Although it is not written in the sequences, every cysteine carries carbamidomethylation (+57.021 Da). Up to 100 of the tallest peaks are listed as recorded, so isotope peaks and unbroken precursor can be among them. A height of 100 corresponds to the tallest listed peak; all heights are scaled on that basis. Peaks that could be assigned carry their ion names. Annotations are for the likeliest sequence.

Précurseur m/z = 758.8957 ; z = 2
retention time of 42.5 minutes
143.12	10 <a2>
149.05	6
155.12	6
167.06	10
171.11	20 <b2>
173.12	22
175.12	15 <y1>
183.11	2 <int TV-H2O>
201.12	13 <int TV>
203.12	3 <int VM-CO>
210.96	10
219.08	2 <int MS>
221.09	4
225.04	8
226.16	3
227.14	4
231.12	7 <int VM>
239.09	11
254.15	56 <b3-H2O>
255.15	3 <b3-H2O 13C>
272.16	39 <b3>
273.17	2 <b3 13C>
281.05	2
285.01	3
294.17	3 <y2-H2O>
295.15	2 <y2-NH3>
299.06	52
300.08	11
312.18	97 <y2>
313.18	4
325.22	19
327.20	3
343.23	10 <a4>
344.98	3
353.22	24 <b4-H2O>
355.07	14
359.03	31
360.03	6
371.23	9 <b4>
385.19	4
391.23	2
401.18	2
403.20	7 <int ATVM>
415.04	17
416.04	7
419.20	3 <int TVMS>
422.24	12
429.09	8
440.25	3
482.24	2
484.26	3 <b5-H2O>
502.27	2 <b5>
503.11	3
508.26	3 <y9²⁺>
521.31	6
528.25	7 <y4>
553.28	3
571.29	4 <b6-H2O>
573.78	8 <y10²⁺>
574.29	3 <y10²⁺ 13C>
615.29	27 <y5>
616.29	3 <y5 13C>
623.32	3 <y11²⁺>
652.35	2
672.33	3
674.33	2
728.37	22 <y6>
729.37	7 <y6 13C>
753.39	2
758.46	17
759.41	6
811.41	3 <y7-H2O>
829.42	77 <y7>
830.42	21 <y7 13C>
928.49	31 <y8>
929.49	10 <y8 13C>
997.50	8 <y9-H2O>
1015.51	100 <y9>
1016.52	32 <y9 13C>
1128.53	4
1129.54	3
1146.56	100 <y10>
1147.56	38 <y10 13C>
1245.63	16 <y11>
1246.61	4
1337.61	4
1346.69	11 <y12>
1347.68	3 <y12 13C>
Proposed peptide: VATVMSVTLSTDHR
Chance of being right: 0.99
Monoisotopic mass: 1515.7715 Da
Mass error: +3.5 ppm
Explained intensity: 71%
Bonds covered: 11 of 13
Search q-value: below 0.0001
Precursor neutral mass: 1515.777 Da
Residues the ladder does not order: V1-A2, T11-D12

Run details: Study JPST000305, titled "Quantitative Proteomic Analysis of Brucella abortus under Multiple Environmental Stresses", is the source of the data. Organism: Brucella abortus. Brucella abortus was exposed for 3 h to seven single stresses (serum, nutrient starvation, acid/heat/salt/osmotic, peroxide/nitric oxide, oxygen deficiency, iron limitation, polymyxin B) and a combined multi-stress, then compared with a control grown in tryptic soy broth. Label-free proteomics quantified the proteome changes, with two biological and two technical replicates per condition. The sample: strain: 104-M; material: cells. Protease: trypsin. What were the spectra measured on? Q Exactive.